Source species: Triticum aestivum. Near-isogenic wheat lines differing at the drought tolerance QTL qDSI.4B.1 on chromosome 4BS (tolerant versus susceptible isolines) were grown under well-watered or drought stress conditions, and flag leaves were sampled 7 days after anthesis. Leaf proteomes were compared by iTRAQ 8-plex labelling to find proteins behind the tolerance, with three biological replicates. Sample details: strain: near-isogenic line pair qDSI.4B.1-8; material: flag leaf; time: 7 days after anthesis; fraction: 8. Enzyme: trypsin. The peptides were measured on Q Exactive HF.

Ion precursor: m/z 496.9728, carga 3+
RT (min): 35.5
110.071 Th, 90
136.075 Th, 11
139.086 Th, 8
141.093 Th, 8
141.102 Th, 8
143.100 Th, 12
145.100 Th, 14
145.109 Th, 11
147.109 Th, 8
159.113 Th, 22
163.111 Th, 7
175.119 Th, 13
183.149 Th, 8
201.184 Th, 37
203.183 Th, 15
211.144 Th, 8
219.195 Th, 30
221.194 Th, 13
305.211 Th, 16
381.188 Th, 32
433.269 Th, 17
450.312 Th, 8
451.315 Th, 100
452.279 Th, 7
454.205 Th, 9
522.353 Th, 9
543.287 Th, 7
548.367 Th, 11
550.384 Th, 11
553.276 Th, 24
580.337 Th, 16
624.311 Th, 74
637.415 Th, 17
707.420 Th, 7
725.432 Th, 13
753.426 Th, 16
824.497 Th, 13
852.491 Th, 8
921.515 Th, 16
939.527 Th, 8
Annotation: {"451.315": "y1", "550.384": "y2", "637.415": "y3", "543.287": "b5", "753.426": "b7", "852.491": "b8", "939.527": "b9", "921.515": "b9-18", "725.432": "a7", "824.497": "a8", "305.211": "cleaved tag"}
Best hit: [Acetyl]-ATTARPLVSVK[iTRAQ8plex]
Match probability: 99%
PTMs: acetylation on the N-terminus and an iTRAQ 8-plex tag on K11
Molecular formula: C59[13C]7H117N18[15N]O19
Theoretical neutral mass: 1487.8978 Da
Precursor error: -0.8 ppm
Intensity explained: 29%
Measured neutral mass: 1487.897 Da